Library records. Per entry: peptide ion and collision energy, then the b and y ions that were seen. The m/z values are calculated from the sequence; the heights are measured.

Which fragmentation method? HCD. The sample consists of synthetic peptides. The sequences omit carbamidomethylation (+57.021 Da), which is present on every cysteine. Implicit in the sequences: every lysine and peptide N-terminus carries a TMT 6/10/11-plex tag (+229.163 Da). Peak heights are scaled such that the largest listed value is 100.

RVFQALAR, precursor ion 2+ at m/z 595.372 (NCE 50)
175.119: 100 <y1>
246.156: 11 <y2>
359.240: 6 <y3>
380.737: 30 <b4++>
386.271: 19 <b1>
416.256: 9 <b5++>
430.277: 9 <y4>
472.798: 2 <b6++>
485.340: 4 <b2>
558.336: 7 <y5>
632.408: 31 <b3>
705.404: 9 <y6>
760.467: 24 <b4>
831.504: 9 <b5>
944.588: 3 <b6>

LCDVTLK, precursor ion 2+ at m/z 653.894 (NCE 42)
343.254: 51 <b1>
376.276: 75 <y1>
489.360: 26 <y2>
503.285: 15 <b2>
590.407: 28 <y3>
618.312: 100 <b3>
689.476: 21 <y4>
717.380: 20 <b4>
804.503: 6 <y5>
818.428: 19 <b5>
931.512: 5 <b6>
964.534: 9 <y6>

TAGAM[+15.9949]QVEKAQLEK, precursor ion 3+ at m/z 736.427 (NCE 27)
376.276: 50 <y1>
587.882: 50 <y6++>
695.892: 25 <b9++>
731.410: 100 <b10++>

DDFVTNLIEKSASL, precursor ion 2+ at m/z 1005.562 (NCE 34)
345.197: 29 <b1>
460.224: 100 <b2>
607.292: 43 <b3>
706.361: 44 <b4>
734.461: 31 <y5>
807.409: 16 <b5>
817.464: 45 <b10++>
860.980: 42 <b11++>
863.504: 29 <y6>
896.498: 37 <b12++>
921.452: 27 <b6>
940.014: 30 <b13++>
976.588: 21 <y7>
1034.536: 34 <b7>
1089.672: 8 <y8>
1147.620: 20 <b8>
1203.715: 14 <y9>
1276.662: 17 <b9>
1304.762: 27 <y10>
1403.831: 7 <y11>
1550.899: 12 <y12>
1665.926: 5 <y13>

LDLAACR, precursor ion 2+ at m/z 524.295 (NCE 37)
175.119: 83 <y1>
335.150: 7 <y2>
343.254: 24 <b1>
406.187: 8 <y3>
458.281: 100 <b2>
477.224: 14 <y4>
571.365: 42 <b3>
590.308: 90 <y5>
642.402: 71 <b4>
705.335: 25 <y6>
713.440: 45 <b5>

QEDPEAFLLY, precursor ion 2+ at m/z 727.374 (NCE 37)
182.081: 4 <y1>
295.165: 7 <y2>
358.229: 3 <b1>
487.271: 5 <b2>
602.298: 68 <b3>
699.351: 6 <b4>
828.394: 44 <b5>
899.431: 100 <b6>
1046.499: 57 <b7>
1159.583: 8 <b8>

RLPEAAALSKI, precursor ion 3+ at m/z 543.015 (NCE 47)
132.102: 8 <y1>
193.639: 34 <b1++>
245.184: 2 <y2++>
250.181: 3 <b2++>
298.708: 8 <b3++>
345.242: 2 <y4++>
363.229: 88 <b4++>
386.271: 41 <b1>
398.748: 52 <b5++>
434.266: 62 <b6++>
469.785: 36 <b7++>
489.360: 35 <y2>
499.355: 9 <b2>
526.327: 11 <b8++>
569.843: 2 <b9++>
576.392: 100 <y3>
689.476: 29 <y4>
725.451: 29 <b4>
760.513: 14 <y5>
796.488: 19 <b5>
831.550: 8 <y6>
867.525: 23 <b6>
902.587: 3 <y7>
938.562: 20 <b7>
1051.646: 2 <b8>
1128.683: 3 <y9>
1138.678: 4 <b9>

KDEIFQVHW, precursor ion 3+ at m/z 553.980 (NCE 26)
205.097: 4 <y1>
342.156: 16 <y2>
351.731: 7 <b2++>
416.252: 3 <b3++>
441.224: 1 <y3>
472.794: 4 <b4++>
546.329: 10 <b5++>
610.358: 63 <b6++>
659.892: 100 <b7++>
728.422: 13 <b8++>
958.478: 2 <y7>